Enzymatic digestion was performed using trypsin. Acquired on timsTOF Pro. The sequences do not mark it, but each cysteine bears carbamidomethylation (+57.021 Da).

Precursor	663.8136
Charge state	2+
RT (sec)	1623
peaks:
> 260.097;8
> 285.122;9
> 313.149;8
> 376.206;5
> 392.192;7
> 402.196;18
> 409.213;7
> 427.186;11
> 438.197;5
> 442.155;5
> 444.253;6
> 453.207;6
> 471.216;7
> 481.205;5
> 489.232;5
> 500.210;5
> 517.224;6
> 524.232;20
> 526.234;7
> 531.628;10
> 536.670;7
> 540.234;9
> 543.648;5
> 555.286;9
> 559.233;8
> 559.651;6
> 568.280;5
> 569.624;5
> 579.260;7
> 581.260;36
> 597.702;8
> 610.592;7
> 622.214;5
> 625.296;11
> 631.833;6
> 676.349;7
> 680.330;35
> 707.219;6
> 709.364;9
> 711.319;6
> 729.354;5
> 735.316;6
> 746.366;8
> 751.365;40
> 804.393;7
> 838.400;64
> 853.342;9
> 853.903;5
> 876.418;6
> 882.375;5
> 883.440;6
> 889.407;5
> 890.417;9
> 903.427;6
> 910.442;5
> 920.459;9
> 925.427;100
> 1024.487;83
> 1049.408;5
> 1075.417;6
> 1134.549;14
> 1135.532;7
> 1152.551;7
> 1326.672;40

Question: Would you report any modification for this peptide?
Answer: No reportable modification.

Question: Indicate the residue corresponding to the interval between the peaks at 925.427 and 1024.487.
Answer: It works out to 99.060, which fits valine (V) (residue mass 99.068).

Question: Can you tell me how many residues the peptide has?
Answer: 13 amino acid residues.

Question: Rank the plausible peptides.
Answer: SSQVSSAVGDYAR [99%]

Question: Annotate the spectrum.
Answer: 285.12 [b3-18], 392.19 [y3-17], 402.20 [b4], 409.21 [y3], 471.22 [b5-18], 489.23 [b5], 524.23 [y4], 559.23 [b6-17], 568.28 [y11-17(2+)], 581.26 [y5], 680.33 [y6], 729.35 [b8-17], 746.37 [b8], 751.37 [y7], 838.40 [y8], 925.43 [y9], 1024.49 [y10], 1134.55 [y11-18], 1135.53 [y11-17], 1152.55 [y11]

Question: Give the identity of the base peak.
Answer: Peak at m/z 925.427, assigned y9: the last 9 residues (SSAVGDYAR), charge 1+.

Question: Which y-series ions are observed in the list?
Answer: y3, y4, y5, y6, y7, y8, y9, y10 and y11.

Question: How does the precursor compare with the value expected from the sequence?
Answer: m/z calculated: 663.8179. Resulting error: -6.4 ppm.